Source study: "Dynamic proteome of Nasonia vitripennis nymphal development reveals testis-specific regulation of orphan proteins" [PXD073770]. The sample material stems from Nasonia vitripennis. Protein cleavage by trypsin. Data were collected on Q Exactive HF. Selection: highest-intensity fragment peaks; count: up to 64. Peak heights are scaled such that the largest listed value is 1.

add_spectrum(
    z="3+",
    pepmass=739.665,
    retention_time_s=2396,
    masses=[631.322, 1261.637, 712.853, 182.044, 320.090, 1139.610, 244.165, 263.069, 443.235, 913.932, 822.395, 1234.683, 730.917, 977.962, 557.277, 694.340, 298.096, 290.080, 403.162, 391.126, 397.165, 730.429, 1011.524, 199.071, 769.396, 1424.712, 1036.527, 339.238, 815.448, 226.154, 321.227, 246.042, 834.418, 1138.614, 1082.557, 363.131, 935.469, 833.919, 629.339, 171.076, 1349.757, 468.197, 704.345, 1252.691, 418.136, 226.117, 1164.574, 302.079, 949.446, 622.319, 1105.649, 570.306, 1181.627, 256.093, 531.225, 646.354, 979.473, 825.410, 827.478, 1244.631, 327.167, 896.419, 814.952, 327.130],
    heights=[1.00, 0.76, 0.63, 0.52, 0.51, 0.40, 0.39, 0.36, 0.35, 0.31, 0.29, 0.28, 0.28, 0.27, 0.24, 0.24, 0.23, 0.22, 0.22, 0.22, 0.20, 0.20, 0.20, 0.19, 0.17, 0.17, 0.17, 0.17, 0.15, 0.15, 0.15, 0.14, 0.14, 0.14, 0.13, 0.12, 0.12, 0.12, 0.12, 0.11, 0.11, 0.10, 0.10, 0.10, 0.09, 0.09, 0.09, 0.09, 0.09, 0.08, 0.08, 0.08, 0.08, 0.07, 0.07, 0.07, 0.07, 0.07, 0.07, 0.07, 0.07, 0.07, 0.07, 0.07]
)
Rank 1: DM(ox)GAC(cam)EIYPQTIQHNPNGR
Conf.: confident, 99%
Mods: oxidation on M2 and carbamidomethylation on C5
Elemental formula: C91H141N29O32S2
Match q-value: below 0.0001
Peaks accounted for: 199.071 is b2-CH4SO | 226.117 is internal-PQ | 256.093 is b3-CH4SO | 263.069 is b2 | 290.080 is internal-C(cam)E | 302.079 is b3-H2O | 320.090 is b3 | 327.130 is b4-CH4SO | 327.167 is internal-PQT | 363.131 is a4 | 391.126 is b4 | 403.162 is internal-C(cam)EI | 418.136 is internal-GAC(cam)E | 443.235 is y4 | 557.277 is y5 | 622.319 is y11-H2O^2 | 631.322 is y11^2 | 694.340 is y6 | 704.345 is y12-NH3^2 | 712.853 is y12^2 | 769.396 is y13^2 | 822.395 is y7 | 825.410 is y14-NH3^2 | 833.919 is y14^2 | 834.418 is y14^2 13C | 913.932 is y15^2 | 935.469 is y8 | 949.446 is y16^2 | 977.962 is y17^2 | 1036.527 is y9 | 1164.574 is y10 | 1261.637 is y11 | 1424.712 is y12